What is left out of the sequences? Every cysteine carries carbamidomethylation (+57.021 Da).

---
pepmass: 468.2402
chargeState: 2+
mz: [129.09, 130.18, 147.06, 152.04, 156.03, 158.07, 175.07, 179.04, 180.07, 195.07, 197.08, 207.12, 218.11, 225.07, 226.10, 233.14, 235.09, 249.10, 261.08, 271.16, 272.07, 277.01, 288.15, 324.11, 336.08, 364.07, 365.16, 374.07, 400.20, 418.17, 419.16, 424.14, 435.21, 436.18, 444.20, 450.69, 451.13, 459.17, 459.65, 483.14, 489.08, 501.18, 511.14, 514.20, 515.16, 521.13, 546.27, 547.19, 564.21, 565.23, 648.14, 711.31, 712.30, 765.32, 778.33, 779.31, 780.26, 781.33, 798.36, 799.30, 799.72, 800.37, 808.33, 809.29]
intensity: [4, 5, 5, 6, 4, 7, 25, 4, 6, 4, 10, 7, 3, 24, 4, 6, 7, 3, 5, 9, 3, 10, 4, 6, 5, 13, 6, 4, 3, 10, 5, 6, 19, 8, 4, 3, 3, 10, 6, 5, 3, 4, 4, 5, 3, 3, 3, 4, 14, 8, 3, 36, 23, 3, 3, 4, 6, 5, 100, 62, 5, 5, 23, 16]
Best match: HSFEFLR
Conf.: 99%
Modified residues: none
Formula: C44H62N12O11
Calculated monoisotopic mass: 934.4661 Da
Mass error: -0.3 ppm
Cleavages seen: 6 of 6
Neutral mass: 934.466 Da
Order taken from the database: none
Labelled peaks: 798.36 -> y6, 799.30 -> y6 isotope, 711.31 -> y5, 175.07 -> y1, 225.07 -> b2, 435.21 -> y3, 564.21 -> y4, 197.08 -> a2, 459.17 -> precursor-H2O++, 418.17 -> y3-NH3, 271.16 -> y2-NH3, 207.12 -> b2-H2O, 158.07 -> y1-NH3, 483.14 -> b4-H2O, 288.15 -> y2, 501.18 -> b4, 648.14 -> b5, 546.27 -> y4-H2O

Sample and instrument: Sample origin: Trichodesmium erythraeum IMS101. Digest: trypsin. Which instrument? Orbitrap Fusion. Fragments were measured at unit resolution, so match them within 0.5 m/z.